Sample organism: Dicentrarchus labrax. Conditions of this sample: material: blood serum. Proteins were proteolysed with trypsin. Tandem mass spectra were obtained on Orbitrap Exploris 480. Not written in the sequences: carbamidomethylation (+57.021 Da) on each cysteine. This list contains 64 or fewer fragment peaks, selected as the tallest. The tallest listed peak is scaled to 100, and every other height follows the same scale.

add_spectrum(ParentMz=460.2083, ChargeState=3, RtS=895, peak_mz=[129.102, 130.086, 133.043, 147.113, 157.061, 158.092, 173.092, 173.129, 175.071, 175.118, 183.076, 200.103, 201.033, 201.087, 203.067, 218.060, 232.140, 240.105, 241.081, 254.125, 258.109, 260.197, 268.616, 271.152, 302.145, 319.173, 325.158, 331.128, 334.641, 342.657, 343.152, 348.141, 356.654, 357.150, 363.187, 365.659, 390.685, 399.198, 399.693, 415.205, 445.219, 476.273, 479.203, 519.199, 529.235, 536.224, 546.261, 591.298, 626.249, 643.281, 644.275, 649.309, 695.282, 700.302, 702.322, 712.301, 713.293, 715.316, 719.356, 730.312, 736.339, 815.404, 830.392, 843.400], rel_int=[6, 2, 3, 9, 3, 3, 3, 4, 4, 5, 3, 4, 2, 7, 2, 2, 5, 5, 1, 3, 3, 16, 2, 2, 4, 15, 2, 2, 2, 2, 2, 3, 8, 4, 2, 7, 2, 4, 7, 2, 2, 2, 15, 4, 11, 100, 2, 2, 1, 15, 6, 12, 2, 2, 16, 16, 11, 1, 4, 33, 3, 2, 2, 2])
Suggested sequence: NREENSLGCSGR (prob. 99%)
Mods: only the fixed ones
Formula: C51H87N21O22S
Calculated mass: 1377.6055 Da
Precursor mass error: -1.8 ppm
Bond coverage: 9 of 11
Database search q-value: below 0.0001
Source protein: Integrin beta subunit tail domain-containing protein (LOC127367762, A0A8C4GLZ1)
Residues the ladder does not order: N1-R2
What each peak is: 175.12 [y1], 232.14 [y2], 319.17 [y3], 479.20 [y4], 240.11 [y4 2+], 536.22 [y5], 268.62 [y5 2+], 649.31 [y6], 325.16 [y6 2+], 736.34 [y7], 271.15 [b2], 529.24 [b4], 643.28 [b5], 730.31 [b6], 365.66 [b6 2+], 843.40 [b7], 158.09 [y1-NH3], 302.15 [y3-NH3], 519.20 [y5-NH3], 254.13 [b2-NH3], 626.25 [b5-NH3], 712.30 [b6-H2O], 356.65 [b6-H2O 2+], 357.15 [b6-NH3 2+], 702.32 [a6], 815.40 [a7], 218.06 [int(GC)], 133.04 [imm. C(cam)]